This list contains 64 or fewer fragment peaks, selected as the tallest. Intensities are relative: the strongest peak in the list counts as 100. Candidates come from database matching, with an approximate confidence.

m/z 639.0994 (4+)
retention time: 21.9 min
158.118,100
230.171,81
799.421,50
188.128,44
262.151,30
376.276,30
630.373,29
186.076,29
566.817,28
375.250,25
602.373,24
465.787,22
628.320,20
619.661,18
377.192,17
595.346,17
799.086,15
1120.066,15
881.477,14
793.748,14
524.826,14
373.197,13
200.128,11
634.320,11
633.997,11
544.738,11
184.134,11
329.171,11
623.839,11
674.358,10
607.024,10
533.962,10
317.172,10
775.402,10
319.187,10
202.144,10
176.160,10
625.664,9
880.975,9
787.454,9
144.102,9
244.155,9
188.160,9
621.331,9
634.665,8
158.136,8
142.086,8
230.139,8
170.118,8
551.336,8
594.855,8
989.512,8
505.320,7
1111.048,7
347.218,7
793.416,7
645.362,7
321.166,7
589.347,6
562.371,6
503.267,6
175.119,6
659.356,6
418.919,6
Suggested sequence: (tmt)-GSEEEEK(tmt)EEGK(tmt)EEK(tmt)
Confidence: 90%
Close rivals: none in contention
Mods: a TMT 6/10/11-plex tag on the N-terminus, a TMT 6/10/11-plex tag on K7, a TMT 6/10/11-plex tag on K11 and a TMT 6/10/11-plex tag on K14 | Calculated monoisotopic mass: 2552.3629 Da | Precursor error: +2.2 ppm | Matched intensity: 15% | From protein: Protein Noxp20 (Fam114a1, Q9D281) | Protein positions: 411-424 | Taxon: Mus musculus | Measured neutral mass: 2552.368 Da | Residues whose order the peaks leave open: G1-E3, E4-E8, G10-E12
Assignments: whole tag = 230.171 | y(1) = 376.276 | b(3) = 503.267 | y(2) = 505.320 | y(5)++ = 524.826 | y(6)++ = 589.347 | y(7)-NH3++ = 645.362

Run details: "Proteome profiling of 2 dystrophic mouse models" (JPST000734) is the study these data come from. Species: Mus musculus. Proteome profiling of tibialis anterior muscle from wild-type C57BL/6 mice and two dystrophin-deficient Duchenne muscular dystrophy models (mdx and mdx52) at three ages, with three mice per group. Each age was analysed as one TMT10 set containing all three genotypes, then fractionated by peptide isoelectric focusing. Proteins were digested with trypsin. Fragmentation: HCD; instrument: Q Exactive.